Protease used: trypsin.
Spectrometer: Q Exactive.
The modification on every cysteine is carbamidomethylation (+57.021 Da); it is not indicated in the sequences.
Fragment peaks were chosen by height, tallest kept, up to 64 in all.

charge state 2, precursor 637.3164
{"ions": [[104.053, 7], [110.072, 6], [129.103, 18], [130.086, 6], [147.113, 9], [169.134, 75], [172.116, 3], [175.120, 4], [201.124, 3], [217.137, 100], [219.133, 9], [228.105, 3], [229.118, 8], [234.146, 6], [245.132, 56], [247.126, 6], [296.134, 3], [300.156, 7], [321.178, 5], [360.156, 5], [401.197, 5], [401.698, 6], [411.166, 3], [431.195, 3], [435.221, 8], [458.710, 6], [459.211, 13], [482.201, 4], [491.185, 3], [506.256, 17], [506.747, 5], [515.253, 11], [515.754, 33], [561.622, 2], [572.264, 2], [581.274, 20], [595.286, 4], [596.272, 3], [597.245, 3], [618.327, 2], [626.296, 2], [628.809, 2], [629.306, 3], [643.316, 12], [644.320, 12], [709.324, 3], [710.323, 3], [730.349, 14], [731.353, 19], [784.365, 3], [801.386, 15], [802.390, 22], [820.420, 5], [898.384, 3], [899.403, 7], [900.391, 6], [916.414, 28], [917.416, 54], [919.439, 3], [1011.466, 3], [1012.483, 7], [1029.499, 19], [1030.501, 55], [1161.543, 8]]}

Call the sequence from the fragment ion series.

Precursor m/z = 637.3164, charge = 2+, neutral mass = 1272.618 Da.

The y ions, taken from the C-terminus, build up from water plus a proton (19.018):
y1 147.113: +128.095 = K
y2 234.146: +87.033 = S
y3 321.178: +87.032 = S
y4 435.221: +114.043 = N
y5 506.256: +71.035 = A
y6 643.316: +137.060 = H
y7 730.349: +87.033 = S
y8 801.386: +71.037 = A
y9 916.414: +115.028 = D
y10 1029.499: +113.085 = L/I
Interval from the last y ion to the full peptide (MH+): 244.13 = perhaps F + P, or L/I + M (order unknown)

From these steps alone: [244.13 Da]LDASHANSSK. L stands for leucine or isoleucine, which have the same mass.

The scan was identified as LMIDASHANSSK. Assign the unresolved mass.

The gap of 244.13 is LM, calculated 244.125.
Total: 1272.613 Da calculated, 1272.618 Da from the precursor.

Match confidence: 99%
Interpreted peaks:
ion	m/z
imm(M)	104.05
imm(H)	110.07
y1-H2O	129.10
y1-NH3	130.09
y1	147.11
internal ID-CO	201.12
a2	217.14
internal ID	229.12
y2	234.15
b2	245.13
internal ASH	296.13
internal IDA	300.16
y3	321.18
internal MID	360.16
y8²⁺	401.20
internal DASH	411.17
internal MIDA	431.20
y4	435.22
y9²⁺	458.71
y5	506.26
y10²⁺	515.25
y11-NH3²⁺	572.26
y6-NH3	626.30
y6	643.32
y7	730.35
y8-NH3	784.37
y8	801.39
y9	916.41
y10	1029.50